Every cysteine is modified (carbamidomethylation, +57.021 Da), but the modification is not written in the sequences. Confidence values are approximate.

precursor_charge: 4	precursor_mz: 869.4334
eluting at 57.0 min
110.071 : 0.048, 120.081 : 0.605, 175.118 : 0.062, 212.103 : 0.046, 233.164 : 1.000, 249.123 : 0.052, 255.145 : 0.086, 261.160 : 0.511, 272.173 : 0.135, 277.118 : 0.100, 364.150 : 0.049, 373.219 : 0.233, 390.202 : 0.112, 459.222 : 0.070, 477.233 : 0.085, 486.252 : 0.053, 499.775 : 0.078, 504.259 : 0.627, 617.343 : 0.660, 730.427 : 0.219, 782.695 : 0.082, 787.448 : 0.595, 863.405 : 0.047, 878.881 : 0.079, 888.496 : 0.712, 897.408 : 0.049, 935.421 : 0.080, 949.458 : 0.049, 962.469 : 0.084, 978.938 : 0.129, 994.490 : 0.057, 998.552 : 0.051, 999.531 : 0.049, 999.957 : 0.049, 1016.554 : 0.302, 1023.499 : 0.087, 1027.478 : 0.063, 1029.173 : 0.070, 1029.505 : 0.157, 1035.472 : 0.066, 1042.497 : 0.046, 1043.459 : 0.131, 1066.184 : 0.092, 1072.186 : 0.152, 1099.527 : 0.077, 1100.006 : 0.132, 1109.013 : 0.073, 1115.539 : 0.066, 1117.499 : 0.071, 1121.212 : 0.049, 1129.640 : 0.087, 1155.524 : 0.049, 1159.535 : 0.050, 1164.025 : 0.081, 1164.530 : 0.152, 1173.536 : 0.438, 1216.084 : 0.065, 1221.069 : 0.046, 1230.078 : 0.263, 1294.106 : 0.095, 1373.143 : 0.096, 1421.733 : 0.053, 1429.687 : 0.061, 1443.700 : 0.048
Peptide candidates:
1. LFESLSSEEQKLWHSHDYEIQTGLLMTPR: 0.99
Mods: none
Monoisotopic mass: 3473.6926 Da
Error: +3.4 ppm
Share of listed intensity explained: 86%
Measured neutral mass: 3473.704 Da
Residues the ladder does not order: S6-L12, H14-D17
Peak assignments:
233.16 a2
888.50 y8
617.34 y5
504.26 y4
120.08 imm(F)
787.45 y7
261.16 b2
1173.54 b19(2+)
1016.55 y9
1230.08 b20(2+)
373.22 y3
730.43 y6
1029.51 y26(3+) iso1
1072.19 y27(3+)
1164.53 b19-18(2+)
272.17 y2
1100.01 b18-18(2+)
390.20 b3
277.12 FE internal
1373.14 b23(2+)
1294.11 b21(2+)
1129.64 y10
255.15 y2-17
477.23 b4
962.47 y24(3+)
782.70 b19(3+)
499.78 y9-18(2+)
1109.01 b18(2+)
459.22 b4-18
1029.17 y26(3+)
1027.48 b17(2+)
175.12 y1
1429.69 b24(2+)
1421.73 y12
486.25 y4-18
249.12 FE-28 internal
998.55 y9-18
999.53 y9-17
949.46 y16(2+)
364.15 FES internal
1121.21 y28(3+)
110.07 imm(H)
1042.50 y17(2+)
1221.07 b20-18(2+)

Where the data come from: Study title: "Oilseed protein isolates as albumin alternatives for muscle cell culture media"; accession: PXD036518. Sample details: organism: Brassica napus; material: rapeseed protein isolate; extract: alkaline extraction, acid precipitation, soluble at pH 7.2, ultrafiltration 3 kDa. The digest was prepared with trypsin. Setup: Orbitrap Exploris 480, HCD.